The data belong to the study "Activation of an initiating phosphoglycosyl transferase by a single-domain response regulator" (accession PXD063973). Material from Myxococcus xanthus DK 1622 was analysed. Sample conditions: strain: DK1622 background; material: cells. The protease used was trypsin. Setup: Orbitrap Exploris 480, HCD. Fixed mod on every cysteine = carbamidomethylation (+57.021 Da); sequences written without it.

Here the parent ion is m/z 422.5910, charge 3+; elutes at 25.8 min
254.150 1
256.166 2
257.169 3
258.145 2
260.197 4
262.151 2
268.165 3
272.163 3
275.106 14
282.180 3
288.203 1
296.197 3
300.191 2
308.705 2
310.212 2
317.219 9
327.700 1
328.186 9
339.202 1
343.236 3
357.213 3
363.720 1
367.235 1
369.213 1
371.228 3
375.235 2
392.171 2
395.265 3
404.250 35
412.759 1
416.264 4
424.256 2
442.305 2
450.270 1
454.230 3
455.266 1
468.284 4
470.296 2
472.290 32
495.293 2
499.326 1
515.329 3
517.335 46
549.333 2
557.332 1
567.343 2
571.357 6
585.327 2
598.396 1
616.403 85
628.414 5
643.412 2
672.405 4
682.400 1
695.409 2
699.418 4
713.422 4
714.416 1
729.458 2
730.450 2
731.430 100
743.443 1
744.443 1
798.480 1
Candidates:
  TVAPVVQVPLSR: 90%
PTMs: none
Elemental formula: C57H100N16O16
Calculated mass: 1264.7503 Da
Error: +0.7 ppm
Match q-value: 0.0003
Peaks accounted for:
472.290  y4
571.357  y5
468.284  b5
699.418  y6
272.163  b3
567.343  b6
375.235  y3
262.151  y2
549.333  b6-H2O
695.409  b7
682.400  y6-NH3
450.270  b5-H2O
798.480  y7
369.213  b4
254.150  b3-H2O
455.266  y4-NH3